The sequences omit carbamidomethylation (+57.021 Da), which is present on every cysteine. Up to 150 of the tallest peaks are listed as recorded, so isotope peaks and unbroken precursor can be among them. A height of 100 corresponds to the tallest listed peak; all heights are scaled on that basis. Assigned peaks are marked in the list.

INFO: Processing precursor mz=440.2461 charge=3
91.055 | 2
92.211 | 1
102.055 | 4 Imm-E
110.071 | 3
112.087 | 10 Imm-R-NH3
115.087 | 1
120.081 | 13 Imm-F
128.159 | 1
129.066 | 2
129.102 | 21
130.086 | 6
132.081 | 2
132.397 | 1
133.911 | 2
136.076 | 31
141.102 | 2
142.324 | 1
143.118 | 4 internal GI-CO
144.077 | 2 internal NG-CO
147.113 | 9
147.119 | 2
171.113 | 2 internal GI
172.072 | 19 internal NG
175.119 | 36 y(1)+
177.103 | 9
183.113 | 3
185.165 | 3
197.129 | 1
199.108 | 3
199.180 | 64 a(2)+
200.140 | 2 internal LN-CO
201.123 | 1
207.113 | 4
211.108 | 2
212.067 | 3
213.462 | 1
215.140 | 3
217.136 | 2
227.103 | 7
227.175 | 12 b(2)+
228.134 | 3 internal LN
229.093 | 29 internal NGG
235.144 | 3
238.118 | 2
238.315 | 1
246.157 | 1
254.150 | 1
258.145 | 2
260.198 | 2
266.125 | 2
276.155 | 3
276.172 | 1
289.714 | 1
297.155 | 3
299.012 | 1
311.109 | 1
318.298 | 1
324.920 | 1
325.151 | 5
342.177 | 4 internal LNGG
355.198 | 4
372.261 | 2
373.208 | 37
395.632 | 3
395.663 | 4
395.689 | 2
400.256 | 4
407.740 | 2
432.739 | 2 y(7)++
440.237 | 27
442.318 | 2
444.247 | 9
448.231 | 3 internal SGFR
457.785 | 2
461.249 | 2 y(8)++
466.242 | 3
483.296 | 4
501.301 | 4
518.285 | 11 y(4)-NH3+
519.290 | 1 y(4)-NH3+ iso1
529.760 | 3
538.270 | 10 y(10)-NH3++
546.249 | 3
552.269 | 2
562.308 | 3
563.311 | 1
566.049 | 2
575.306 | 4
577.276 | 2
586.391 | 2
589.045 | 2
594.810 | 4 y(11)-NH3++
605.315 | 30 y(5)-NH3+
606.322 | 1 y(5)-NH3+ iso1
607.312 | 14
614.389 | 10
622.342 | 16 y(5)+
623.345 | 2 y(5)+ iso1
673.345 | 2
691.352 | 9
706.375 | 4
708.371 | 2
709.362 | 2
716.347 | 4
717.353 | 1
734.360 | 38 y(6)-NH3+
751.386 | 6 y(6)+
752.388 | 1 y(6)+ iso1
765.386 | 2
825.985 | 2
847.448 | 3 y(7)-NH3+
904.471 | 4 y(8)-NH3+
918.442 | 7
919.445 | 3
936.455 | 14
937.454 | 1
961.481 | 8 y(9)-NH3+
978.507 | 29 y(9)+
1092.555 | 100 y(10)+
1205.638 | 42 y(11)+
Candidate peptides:
* ILNGGIESGFRR - 0.99
Molecular formula: C57H95N19O17 | Monoisotopic mass: 1317.7153 Da | Explained intensity: 58% | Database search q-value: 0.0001 | Protein match: Putative gelsolin (A0A3Q0KUI2) | Order taken from the database: S8-R11

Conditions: organism=Schistosoma mansoni. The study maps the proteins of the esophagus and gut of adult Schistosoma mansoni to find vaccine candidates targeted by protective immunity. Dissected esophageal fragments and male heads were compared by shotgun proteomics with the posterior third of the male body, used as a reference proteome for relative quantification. Digestion protease: trypsin.